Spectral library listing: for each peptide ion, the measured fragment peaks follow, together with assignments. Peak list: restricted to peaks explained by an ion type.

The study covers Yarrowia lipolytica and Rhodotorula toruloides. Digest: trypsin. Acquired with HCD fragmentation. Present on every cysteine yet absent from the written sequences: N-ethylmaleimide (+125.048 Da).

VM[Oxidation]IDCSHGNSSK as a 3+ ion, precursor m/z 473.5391
{110.070, 10} <imm H>;
{129.101, 18} <y1-18>;
{130.085, 10} <y1-17>;
{147.111, 16} <y1>;
{183.112, 8} <b2-64>;
{201.122, 4} <int(ID-28)>;
{229.116, 4} <int(ID)>;
{233.130, 21} <int(M[Oxidation]I-28)>;
{234.144, 4} <y2>;
{247.110, 20} <b2>;
{261.125, 5} <int(M[Oxidation]I)>;
{315.153, 6} <y6^2+>;
{321.176, 5} <y3>;
{376.154, 3} <int(M[Oxidation]ID)>;
{440.516, 9} <y11^3+>;
{452.206, 77} <precursor-64^3+>;
{492.241, 28} <y5>;
{530.211, 39} <y9^2+>;
{577.748, 5} <y10-18^2+>;
{586.753, 100} <y10^2+>;
{628.271, 34} <y11-64^2+>;
{629.301, 8} <y6>;
{660.271, 72} <y11^2+>;
{716.329, 13} <y7>;
{944.388, 15} <y8>;
{1059.414, 39} <y9>
Reliability: near certain

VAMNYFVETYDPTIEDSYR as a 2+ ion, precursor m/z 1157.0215
{120.081, 3} <imm F>;
{136.075, 3} <imm Y>;
{171.113, 5} <b2>;
{175.119, 4} <y1>;
{246.090, 8} <int(MN)>;
{250.120, 5} <int(NY-28)>;
{278.115, 5} <int(NY)>;
{302.154, 4} <b3>;
{311.140, 5} <int(YF)>;
{317.128, 7} <int(AMN)>;
{409.154, 8} <int(MNY)>;
{416.200, 10} <b4>;
{425.216, 16} <y3>;
{480.193, 7} <int(AMNY)>;
{524.251, 5} <int(NYFV)>;
{540.242, 5} <y4>;
{551.267, 8} <a5>;
{579.262, 12} <b5>;
{669.289, 15} <y5>;
{709.305, 12} <b6-17>;
{726.329, 14} <b6>;
{808.375, 6} <b7-17>;
{980.473, 100} <y8>;
{1095.501, 24} <y9>;
{1096.502, 31} <y9 isotope>;
{1258.568, 27} <y10>;
{1259.571, 33} <y10 isotope>;
{1359.610, 37} <y11>;
{1360.618, 47} <y11 isotope>;
{1471.637, 11} <y12-17>;
{1488.654, 41} <y12>;
{1489.658, 56} <y12 isotope>;
{1587.722, 22} <y13>;
{1734.799, 14} <y14>
Reliability: near certain

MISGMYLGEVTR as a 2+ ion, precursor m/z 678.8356
{136.075, 2} <imm Y>;
{175.119, 2} <y1>;
{201.123, 1} <int(IS)>;
{217.136, 55} <a2>;
{245.131, 14} <b2>;
{276.101, 3} <int(SGM)>;
{276.167, 2} <y2>;
{332.164, 4} <b3>;
{371.174, 1} <b4-18>;
{375.235, 3} <y3>;
{389.186, 2} <b4>;
{439.163, 2} <int(SGMY)>;
{492.232, 1} <a5>;
{504.277, 1} <y4>;
{520.224, 2} <b5>;
{561.299, 22} <y5>;
{613.312, 1} <y11^2+>;
{669.827, 2} <precursor-18^2+>;
{674.382, 17} <y6>;
{683.288, 2} <b6>;
{837.445, 29} <y7>;
{968.484, 8} <y8>;
{1025.505, 18} <y9>;
{1094.535, 2} <y10-18>;
{1112.537, 100} <y10>;
{1225.621, 5} <y11>
Reliability: near certain

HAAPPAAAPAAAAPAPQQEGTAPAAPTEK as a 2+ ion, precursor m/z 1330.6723
{110.070, 2} <imm H>;
{209.102, 3} <b2>;
{240.134, 2} <int(AAP)>;
{262.128, 5} <b3-18>;
{266.151, 2} <int(APP)>;
{280.139, 5} <b3>;
{328.151, 1} <int(PTE)>;
{337.186, 4} <int(AAPP)>;
{408.223, 8} <int(PPAAA)>;
{456.246, 3} <y4-18>;
{479.261, 4} <int(PAAAPA)>;
{545.289, 11} <b6>;
{616.320, 11} <b7>;
{659.364, 2} <a8>;
{687.357, 26} <b8>;
{713.382, 29} <y7>;
{784.416, 7} <b9>;
{855.445, 3} <b10>;
{926.481, 6} <b11>;
{942.486, 6} <y10>;
{974.487, 1} <b22^2+>;
{987.494, 3} <y21^2+>;
{997.517, 9} <b12>;
{1068.556, 27} <b13>;
{1071.528, 3} <y11>;
{1094.044, 2} <b25^2+>;
{1182.101, 3} <y26-18^2+>;
{1191.105, 100} <y26^2+>;
{1226.624, 16} <y27^2+>;
{1236.645, 13} <b15>;
{1262.150, 2} <y28^2+>;
{1321.668, 20} <precursor-18^2+>;
{1424.698, 13} <y14>;
{1461.769, 2} <b17>;
{1592.785, 24} <y16>;
{1663.824, 8} <y17>;
{1718.851, 3} <b19>;
{1734.867, 3} <y18>;
{1805.880, 2} <y19>;
{1876.905, 1} <b21>;
{1947.961, 7} <b22>;
{1973.984, 13} <y21>
Reliability: near certain